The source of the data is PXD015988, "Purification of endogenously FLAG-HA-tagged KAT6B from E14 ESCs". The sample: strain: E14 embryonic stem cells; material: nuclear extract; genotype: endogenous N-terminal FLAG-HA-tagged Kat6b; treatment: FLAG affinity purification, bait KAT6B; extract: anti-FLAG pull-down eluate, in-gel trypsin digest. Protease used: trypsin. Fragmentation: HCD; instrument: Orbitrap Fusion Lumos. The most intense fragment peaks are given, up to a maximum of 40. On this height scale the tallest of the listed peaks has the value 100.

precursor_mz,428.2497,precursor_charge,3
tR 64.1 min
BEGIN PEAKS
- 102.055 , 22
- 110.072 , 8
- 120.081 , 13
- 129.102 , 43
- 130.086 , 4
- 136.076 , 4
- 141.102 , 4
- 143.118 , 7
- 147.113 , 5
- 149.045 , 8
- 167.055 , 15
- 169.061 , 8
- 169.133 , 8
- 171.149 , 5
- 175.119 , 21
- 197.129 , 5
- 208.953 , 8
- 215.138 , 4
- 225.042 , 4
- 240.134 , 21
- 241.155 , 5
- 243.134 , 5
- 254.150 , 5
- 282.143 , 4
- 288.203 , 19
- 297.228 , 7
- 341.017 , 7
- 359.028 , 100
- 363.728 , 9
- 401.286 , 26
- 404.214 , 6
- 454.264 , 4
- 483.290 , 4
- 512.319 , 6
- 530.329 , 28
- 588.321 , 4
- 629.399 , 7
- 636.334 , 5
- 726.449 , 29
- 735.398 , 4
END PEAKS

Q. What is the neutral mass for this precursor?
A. The neutral mass is 1281.727 Da, from (m/z − 1.00728) × 3.

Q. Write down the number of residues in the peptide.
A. It has 11 residues.

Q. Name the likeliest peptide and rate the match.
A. EGLEKPVEIIR
Conf.: confident, 99%
Next best: nothing close

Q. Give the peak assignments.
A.
y1 175.119
y2 288.203
y3 401.286
y4 530.329
y5 629.399
y6 726.449
y6++ 363.728
y4-H2O 512.319
y8-H2O++ 483.290
b2-H2O 169.061
b3-H2O 282.143
b6-H2O 636.334
b7-H2O 735.398
a1 102.055
internal EKPV 454.264

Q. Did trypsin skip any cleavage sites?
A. Missed sites: 0.

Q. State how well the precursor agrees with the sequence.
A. Since the calculated m/z is 428.2504, the error works out to -1.5 ppm.